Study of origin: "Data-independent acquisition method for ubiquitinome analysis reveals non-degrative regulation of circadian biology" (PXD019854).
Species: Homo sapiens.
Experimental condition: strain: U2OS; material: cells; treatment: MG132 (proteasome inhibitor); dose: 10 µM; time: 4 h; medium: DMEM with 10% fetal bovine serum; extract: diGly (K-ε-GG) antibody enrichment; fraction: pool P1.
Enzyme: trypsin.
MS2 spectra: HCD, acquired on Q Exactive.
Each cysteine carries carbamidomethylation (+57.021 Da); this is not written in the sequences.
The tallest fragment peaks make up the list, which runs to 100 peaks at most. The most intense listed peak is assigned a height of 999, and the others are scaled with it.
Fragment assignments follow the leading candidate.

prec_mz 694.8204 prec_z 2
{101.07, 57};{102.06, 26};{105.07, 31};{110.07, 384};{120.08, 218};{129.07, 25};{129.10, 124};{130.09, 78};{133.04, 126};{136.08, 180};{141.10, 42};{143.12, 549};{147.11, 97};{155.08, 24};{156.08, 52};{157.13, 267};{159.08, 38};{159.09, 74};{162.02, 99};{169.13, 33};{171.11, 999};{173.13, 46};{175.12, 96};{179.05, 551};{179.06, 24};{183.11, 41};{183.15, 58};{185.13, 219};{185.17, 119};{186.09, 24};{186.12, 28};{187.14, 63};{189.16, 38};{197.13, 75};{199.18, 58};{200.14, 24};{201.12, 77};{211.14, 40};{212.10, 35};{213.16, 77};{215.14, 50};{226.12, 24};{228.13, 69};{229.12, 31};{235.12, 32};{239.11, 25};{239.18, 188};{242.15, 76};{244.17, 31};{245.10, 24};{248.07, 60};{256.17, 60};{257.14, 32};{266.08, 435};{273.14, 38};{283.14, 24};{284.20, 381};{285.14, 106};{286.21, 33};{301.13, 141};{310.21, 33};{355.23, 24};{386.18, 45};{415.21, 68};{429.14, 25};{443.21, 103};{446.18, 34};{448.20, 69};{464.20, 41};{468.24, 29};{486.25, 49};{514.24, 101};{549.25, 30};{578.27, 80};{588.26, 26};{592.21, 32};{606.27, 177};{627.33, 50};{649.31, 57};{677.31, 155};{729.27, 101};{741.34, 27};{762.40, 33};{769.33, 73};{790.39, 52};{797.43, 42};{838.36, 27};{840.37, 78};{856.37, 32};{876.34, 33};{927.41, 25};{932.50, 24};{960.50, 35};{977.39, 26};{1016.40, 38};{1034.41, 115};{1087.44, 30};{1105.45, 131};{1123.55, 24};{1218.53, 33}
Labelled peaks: 179.05 is y1 +C, 266.08 is y2 +S, 429.14 is y3 +Y, 592.21 is y4 +Y, 729.27 is y5 +H, 876.34 is y6 +F, 977.39 is y7 +T, 1034.41 is y8 +G, 1105.45 is y9 +A, 1218.53 is y10 +L, 171.11 is b2 +VA, 284.20 is b3 +L, 355.23 is b4 +A, 797.43 is b8, 960.50 is b9 +Y, 1123.55 is b10 +Y, 248.07 is y2-H2O, 1016.40 is y8-H2O, 1087.44 is y9-H2O, 143.12 is a2, 932.50 is a9, 101.07 is internal AG-CO, 129.07 is internal AG, 157.13 is internal AL-CO, 159.08 is internal GT, 185.13 is internal AL, 242.15 is internal LAG, 256.17 is internal ALA, 257.14 is internal FH-CO, 273.14 is internal HY-CO, 285.14 is internal FH, 301.13 is internal HY, 386.18 is internal TFH, 443.21 is internal GTFH, 448.20 is internal FHY, 464.20 is internal HYY, 549.25 is internal TFHY, 110.07 is H immonium, 120.08 is F immonium, 133.04 is C(cam) immonium, 136.08 is Y immonium
Leading candidate: VALAGTFHYYSC (99%)
Modified residues: only the fixed ones
Chemical formula: C64H89N15O18S
Calculated mass: 1387.6231 Da
Matched intensity: 64%
Bonds covered: 10 of 11
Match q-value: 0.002
Protein match: Sterol-4-alpha-carboxylate 3-dehydrogenase, decarboxylating (NSDHL, Q15738)
Protein positions: 329-340
Organism: Homo sapiens
Measured neutral mass: 1387.626 Da
Residues the ladder does not order: V1-A2